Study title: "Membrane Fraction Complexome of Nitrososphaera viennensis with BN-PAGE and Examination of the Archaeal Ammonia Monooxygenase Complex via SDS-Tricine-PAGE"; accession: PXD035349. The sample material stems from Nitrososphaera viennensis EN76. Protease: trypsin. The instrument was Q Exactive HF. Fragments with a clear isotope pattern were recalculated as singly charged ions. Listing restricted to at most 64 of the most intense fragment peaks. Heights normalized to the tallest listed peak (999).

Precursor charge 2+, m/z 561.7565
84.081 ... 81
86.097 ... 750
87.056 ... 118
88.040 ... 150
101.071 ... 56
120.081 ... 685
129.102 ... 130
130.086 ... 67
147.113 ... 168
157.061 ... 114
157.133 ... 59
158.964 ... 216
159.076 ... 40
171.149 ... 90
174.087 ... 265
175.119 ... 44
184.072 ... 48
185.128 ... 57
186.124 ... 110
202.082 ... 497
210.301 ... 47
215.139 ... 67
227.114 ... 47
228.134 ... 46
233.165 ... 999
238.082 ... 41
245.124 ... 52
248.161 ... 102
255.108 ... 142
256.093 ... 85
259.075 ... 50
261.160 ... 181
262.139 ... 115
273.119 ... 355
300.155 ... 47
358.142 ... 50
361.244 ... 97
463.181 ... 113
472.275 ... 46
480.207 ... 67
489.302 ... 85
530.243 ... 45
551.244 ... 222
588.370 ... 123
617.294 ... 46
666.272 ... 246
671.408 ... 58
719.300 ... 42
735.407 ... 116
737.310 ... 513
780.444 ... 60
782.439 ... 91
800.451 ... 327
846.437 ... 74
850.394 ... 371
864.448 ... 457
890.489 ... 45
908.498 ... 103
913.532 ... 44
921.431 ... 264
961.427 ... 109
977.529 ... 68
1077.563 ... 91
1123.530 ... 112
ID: NSALADAW(diox)DK (prob. 0.90)
PTMs: dioxidation on W8 | Formula: C47H71N13O19 | Calculated mass: 1121.4989 Da | Precursor error: -0.4 ppm | Share of listed intensity explained: 50% | Bonds covered: 8 of 9 | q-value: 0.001 | Protein match: Water stress and hypersensitive response domain-containing protein (NVIE_027880, A0A060HPK0) | Residues: 138-147 | Order taken from the database: N1-S2
Assigned peaks:
m/z 86.097: immonium L/I
m/z 737.310: y6+
m/z 202.082: b2+
m/z 850.394: y7+
m/z 273.119: b3+
m/z 174.087: a2+
m/z 921.431: y8+
m/z 666.272: y5+
m/z 551.244: y4+
m/z 147.113: y1+
m/z 88.040: immonium D
m/z 255.108: b3-H2O+
m/z 129.102: y1-H2O+
m/z 87.056: a1+
m/z 262.139: y2+
m/z 463.181: y3-NH3+
m/z 256.093: b3-NH3+
m/z 84.081: immonium K-NH3
m/z 130.086: y1-NH3+
m/z 480.207: y3+
m/z 157.133: int AL-CO
m/z 185.128: int AL
m/z 245.124: a3+
m/z 184.072: b2-H2O+
m/z 300.155: int LAD
m/z 719.300: y6-H2O+
m/z 159.076: int SA